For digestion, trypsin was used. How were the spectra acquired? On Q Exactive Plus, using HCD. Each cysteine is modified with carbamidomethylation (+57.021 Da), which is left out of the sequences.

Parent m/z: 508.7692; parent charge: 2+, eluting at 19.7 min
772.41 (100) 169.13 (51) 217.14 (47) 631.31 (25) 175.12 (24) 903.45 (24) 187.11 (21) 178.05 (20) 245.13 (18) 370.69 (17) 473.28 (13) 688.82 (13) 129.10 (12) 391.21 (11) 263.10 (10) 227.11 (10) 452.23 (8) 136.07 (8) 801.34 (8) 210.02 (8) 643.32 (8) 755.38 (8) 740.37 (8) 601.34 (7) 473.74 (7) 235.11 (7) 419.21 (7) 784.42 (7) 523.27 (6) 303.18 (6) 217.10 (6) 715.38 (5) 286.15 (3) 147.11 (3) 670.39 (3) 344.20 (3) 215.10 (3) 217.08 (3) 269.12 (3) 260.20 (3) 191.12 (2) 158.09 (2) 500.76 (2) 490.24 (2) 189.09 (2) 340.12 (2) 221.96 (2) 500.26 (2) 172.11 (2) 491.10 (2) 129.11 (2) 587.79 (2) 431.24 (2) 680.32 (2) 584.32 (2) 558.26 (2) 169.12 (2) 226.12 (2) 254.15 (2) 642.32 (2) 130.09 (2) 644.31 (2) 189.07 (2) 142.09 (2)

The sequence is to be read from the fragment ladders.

For the precursor at m/z 508.7692 in charge state 2+, the neutral mass is 1015.524 Da.

y series | from C-terminus | start H2O + H+ (19.018):
y1 175.12: +156.10 = R
y2 303.18: +128.06 = Q
y4 473.28: +170.10 = a gap consistent with A + V, or G + L/I
y5 601.34: +128.06 = Q
y6 715.38: +114.04 = N
y7 772.41: +57.03 = G
y8 903.45: +131.04 = M
From the final y ion to the full peptide (MH+): 113.08 = L/I

So far the sequence reads LMGNQ{170.10}QR, with masses in place of the unread parts. Read L as L or I.

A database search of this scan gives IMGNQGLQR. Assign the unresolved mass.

GL accounts for the 170.10 gap (calc. 170.106).
The peptide's calculated mass is 1015.523 Da.

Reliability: 0.99
Annotated peaks:
| m/z | ion |
|---|---|
| 772.41 | y7 |
| 217.14 | a2 |
| 175.12 | y1 |
| 903.45 | y8 |
| 245.13 | b2 |
| 473.28 | y4 |
| 452.23 | y8^2+ |
| 755.38 | y7-17 |
| 601.34 | y5 |
| 303.18 | y2 |
| 715.38 | y6 |
| 286.15 | y2-17 |
| 158.09 | y1-17 |
| 500.76 | prec-17^2+ isotope |
| 500.26 | prec-17^2+ |
| 189.07 | internal MG |